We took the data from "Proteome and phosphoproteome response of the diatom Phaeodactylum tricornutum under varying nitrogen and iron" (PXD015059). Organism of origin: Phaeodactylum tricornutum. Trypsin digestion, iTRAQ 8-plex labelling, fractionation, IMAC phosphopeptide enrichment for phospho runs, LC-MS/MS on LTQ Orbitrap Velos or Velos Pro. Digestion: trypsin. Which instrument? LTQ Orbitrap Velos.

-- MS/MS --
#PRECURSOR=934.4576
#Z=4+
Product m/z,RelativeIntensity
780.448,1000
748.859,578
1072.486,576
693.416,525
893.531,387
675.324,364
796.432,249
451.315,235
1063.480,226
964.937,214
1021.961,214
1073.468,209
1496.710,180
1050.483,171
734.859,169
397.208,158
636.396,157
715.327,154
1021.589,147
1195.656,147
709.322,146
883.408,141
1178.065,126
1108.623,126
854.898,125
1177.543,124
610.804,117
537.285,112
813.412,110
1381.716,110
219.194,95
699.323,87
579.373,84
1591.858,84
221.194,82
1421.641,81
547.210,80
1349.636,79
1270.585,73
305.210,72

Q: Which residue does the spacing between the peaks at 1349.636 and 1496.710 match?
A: The spacing comes out at 147.074. That corresponds to phenylalanine (F), residue mass 147.068.

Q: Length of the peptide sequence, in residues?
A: A total of 29 residues.

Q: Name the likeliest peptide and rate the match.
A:
* (+304.21)-ANAHDFIM(+15.99)EFPDGYNTPLGESSQLSGGQK(+304.21) (confidence 99%)

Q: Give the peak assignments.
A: y5 = 780.448, b10^2+ = 748.859, b16^2+ = 1072.486, y4 = 693.416, y6 = 893.531, b9^2+ = 675.324, y13^2+ = 796.432, y1 = 451.315, b16-H2O^2+ = 1063.480, b14^2+ = 964.937, b15^2+ = 1021.961, b10 = 1496.710, int. PLGE = 397.208, y3 = 636.396, y7 = 1021.589, y9 = 1195.656, b13^2+ = 883.408, y8 = 1108.623, b12^2+ = 854.898, b18^2+ = 1177.543, b8^2+ = 610.804, b7^2+ = 537.285, b5 = 813.412, y11 = 1381.716, y2 = 579.373, y13 = 1591.858, b23^2+ = 1421.641, int. PDGYN = 547.210, b9 = 1349.636, b20^2+ = 1270.585, cleaved tag = 305.210

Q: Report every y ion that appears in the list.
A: y1, y2, y3, y4, y5, y6, y7, y8, y9, y11 and y13.

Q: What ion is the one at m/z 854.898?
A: m/z 854.898 is b12^2+: the first 12 residues (ANAHDFIMEFPD), charge 2+.

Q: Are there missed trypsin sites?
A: Zero missed sites.